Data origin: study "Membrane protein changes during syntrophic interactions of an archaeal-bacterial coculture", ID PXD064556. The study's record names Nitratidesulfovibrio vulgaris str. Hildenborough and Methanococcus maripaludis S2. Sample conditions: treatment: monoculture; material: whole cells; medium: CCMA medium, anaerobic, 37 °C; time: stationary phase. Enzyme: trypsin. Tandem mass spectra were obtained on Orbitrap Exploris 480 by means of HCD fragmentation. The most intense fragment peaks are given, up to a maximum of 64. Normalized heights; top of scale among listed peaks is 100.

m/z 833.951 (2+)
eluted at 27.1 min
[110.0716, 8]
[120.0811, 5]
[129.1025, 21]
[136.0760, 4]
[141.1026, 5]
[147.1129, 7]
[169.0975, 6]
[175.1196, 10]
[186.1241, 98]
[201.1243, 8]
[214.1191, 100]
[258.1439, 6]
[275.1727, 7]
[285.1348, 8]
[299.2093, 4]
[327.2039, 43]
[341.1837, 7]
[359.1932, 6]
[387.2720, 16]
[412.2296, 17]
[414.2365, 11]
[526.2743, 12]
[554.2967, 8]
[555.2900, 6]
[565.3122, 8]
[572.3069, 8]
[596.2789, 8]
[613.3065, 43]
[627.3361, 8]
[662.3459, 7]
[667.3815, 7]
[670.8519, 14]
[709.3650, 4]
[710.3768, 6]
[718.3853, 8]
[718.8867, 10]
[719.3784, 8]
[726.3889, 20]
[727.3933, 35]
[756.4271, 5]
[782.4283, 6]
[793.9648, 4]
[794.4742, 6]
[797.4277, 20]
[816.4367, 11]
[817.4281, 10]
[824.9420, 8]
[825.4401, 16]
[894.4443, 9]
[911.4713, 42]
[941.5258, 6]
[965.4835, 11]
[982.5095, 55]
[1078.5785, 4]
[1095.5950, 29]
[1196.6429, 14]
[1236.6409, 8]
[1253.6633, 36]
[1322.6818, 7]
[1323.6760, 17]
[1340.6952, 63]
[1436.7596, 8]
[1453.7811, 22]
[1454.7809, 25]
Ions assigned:
| m/z | ion |
|---|---|
| 147.1129 | y1 |
| 275.1727 | y2 |
| 412.2296 | y3 |
| 526.2743 | y4 |
| 613.3065 | y5 |
| 726.3889 | y6 |
| 797.4277 | y7 |
| 911.4713 | y8 |
| 982.5095 | y9 |
| 1095.5950 | y10 |
| 1196.6429 | y11 |
| 1253.6633 | y12 |
| 627.3361 | y12++ |
| 1340.6952 | y13 |
| 670.8519 | y13++ |
| 1453.7811 | y14 |
| 727.3933 | y14++ |
| 214.1191 | b2 |
| 327.2039 | b3 |
| 414.2365 | b4 |
| 572.3069 | b6 |
| 756.4271 | b8 |
| 129.1025 | y1-H2O |
| 258.1439 | y2-NH3 |
| 596.2789 | y5-NH3 |
| 709.3650 | y6-NH3 |
| 894.4443 | y8-NH3 |
| 965.4835 | y9-NH3 |
| 1236.6409 | y12-NH3 |
| 1322.6818 | y13-H2O |
| 1323.6760 | y13-NH3 |
| 1436.7596 | y14-NH3 |
| 718.3853 | y14-H2O++ |
| 718.8867 | y14-NH3++ |
| 554.2967 | b6-H2O |
| 667.3815 | b7-H2O |
| 186.1241 | a2 |
| 299.2093 | a3 |
| 824.9420 | p-H2O++ |
| 825.4401 | p-NH3++ |
| 201.1243 | internal-LS |
| 359.1932 | internal-LSGT |
| 110.0716 | immonium H |
| 1454.7809 | y14 iso1 |
Rank 1: NVLSGTLANAISNHQK (prob. 0.99)
PTMs: none
Molecular formula: C70H119N23O24
Calculated monoisotopic mass: 1665.8798 Da
Intensity explained: 87%
Bonds covered: 14 of 15
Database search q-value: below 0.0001
Source protein: Pseudouridine synthase:Pseudouridine synthase, Rlu. Related protein (MMP1010, Q6LYI1)
Position in protein: 107-122